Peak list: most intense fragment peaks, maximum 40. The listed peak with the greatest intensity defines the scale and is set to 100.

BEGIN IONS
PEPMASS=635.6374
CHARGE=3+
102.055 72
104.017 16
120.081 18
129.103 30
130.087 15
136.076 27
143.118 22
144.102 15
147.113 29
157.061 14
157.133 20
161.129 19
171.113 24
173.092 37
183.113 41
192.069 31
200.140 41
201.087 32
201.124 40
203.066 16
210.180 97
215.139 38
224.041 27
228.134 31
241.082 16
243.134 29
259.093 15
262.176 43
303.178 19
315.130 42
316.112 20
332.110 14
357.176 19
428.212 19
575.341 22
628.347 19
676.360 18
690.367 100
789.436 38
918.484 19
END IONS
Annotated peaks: 690.367 -> y6, 102.055 -> Imm-E, 315.130 -> b3, 789.436 -> y7, 173.092 -> a2, 201.087 -> b2, 129.103 -> y1-H2O, 147.113 -> y1, 357.176 -> int ENL, 918.484 -> y8, 428.212 -> b4, 130.087 -> y1-NH3, 332.110 -> int SDE
Sequence: AENLEVSDEEVEAELTK, 0.90
PTMs: none | Formula: C79H129N19O35 | Error: +0.3 ppm | Matched intensity: 39% | Cleavages seen: 7 of 16 | Species: Bacillus subtilis | Observed mass: 1903.890 Da | Residues the ladder does not order: A1-E2, E5-E9, E12-T16

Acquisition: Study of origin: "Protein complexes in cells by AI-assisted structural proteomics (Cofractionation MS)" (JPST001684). The sample analysed here came from Bacillus subtilis subsp. subtilis str. 168. Recorded for this sample: strain: 168. Cleavage enzyme: trypsin. The mass spectrometer used for acquisition was Q Exactive.